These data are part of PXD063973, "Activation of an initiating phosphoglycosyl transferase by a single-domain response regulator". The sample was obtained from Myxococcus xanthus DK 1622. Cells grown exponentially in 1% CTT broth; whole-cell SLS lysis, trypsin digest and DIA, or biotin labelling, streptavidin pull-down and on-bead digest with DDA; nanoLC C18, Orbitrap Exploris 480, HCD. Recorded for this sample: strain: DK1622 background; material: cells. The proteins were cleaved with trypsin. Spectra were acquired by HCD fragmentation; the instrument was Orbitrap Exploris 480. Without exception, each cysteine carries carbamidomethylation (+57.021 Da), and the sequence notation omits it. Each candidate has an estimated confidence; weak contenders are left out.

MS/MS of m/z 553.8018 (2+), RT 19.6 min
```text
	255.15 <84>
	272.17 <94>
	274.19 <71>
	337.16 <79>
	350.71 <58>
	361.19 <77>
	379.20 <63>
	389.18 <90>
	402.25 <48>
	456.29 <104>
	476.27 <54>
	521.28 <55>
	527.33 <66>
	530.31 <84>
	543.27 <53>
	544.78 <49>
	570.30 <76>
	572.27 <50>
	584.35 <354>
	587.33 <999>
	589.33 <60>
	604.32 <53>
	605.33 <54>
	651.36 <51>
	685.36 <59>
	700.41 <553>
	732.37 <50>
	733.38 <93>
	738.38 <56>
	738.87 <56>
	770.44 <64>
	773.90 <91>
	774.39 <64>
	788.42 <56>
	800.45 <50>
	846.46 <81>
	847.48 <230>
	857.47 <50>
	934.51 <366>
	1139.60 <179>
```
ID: ATSFLGQQVR
Conf.: 0.99
Modifications: none | Mass error: +0.9 ppm | Matched intensity: 52% | Backbone bonds with an ion: 7 of 9 | Organism: Myxococcus xanthus | Measured neutral mass: 1105.589 Da | Residues the ladder does not order: A1-T2, V9-R10
Fragment matches: y2 = 274.19; y6^2 = 350.71; b4-18 = 389.18; y3 = 402.25; y4 = 530.31; y5-17 = 570.30; y5 = 587.33; y6 = 700.41; y7 = 847.48; y8 = 934.51